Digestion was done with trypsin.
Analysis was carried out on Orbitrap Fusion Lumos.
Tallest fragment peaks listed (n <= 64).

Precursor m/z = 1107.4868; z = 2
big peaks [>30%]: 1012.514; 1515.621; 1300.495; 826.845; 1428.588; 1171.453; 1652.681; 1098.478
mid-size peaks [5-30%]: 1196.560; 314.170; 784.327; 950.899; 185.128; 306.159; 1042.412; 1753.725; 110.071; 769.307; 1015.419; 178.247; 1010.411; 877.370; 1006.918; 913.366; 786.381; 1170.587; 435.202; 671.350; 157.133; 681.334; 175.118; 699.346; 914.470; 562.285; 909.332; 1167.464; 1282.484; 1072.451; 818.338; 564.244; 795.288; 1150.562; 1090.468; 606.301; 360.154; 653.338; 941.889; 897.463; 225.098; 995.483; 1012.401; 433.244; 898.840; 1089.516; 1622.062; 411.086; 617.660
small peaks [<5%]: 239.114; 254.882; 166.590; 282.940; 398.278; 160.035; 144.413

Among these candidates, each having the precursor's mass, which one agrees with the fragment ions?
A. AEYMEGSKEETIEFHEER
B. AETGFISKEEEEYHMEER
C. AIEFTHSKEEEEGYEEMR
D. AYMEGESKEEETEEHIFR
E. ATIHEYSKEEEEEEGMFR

It is C, AIEFTHSKEEEEGYEEMR. Matching b and y ions: 1 for A, 2 for B, 23 for C, 1 for D and 1 for E.

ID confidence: 99%
Ion assignments: 110.071 Imm-H, 157.133 a2, 175.118 y1, 185.128 b2, 225.098 int(HS), 239.114 int(TH), 306.159 y2, 314.170 b3, 435.202 y3, 562.285 b5, 564.244 y4, 671.350 a6, 681.334 b6-H2O, 699.346 b6, 784.327 y6, 786.381 b7, 818.338 y13-NH3^2, 826.845 y13^2, 877.370 y14^2, 913.366 y7, 914.470 b8, 941.889 y15-H2O^2, 950.899 y15^2, 1006.918 y16-NH3^2, 1015.419 y16^2, 1042.412 y8, 1098.478 precursor-H2O^2, 1171.453 y9, 1282.484 y10-H2O, 1300.495 y10, 1428.588 y11, 1515.621 y12, 1652.681 y13, 1753.725 y14